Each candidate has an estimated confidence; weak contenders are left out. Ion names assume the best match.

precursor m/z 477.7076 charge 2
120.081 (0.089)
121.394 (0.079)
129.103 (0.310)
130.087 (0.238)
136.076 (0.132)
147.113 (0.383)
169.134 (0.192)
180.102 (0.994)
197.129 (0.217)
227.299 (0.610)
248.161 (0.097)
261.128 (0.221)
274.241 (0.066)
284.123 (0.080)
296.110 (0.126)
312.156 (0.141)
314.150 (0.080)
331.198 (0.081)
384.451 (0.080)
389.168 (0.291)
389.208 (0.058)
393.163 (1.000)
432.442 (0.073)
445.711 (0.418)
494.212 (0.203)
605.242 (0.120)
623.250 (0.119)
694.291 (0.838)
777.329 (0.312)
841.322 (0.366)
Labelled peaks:
  393.16 y3
  694.29 y6
  445.71 prec-CH4SO^2+
  147.11 y1
  841.32 y7
  777.33 y7-CH4SO
  129.10 y1-H2O
  130.09 y1-NH3
  261.13 b2
  197.13 b2-CH4SO
  494.21 y4
  296.11 y2
  605.24 y5-H2O
  623.25 y5
  314.15 b3-H2O
Interpretation: LM(+15.99)AETPC(+45.99)K - 99%
Mods: oxidation on M2 and methylthio (MMTS) blocking on C7; Precursor mass error: -1.5 ppm; Cleavages seen: 7 of 7; Stretches of unproven order: none

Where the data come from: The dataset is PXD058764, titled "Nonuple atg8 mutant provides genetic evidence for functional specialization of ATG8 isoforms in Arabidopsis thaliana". Source organism: Arabidopsis thaliana. The peptides come from proteins digested with trypsin. MS instrument: Orbitrap Exploris 480 | fragmentation: HCD.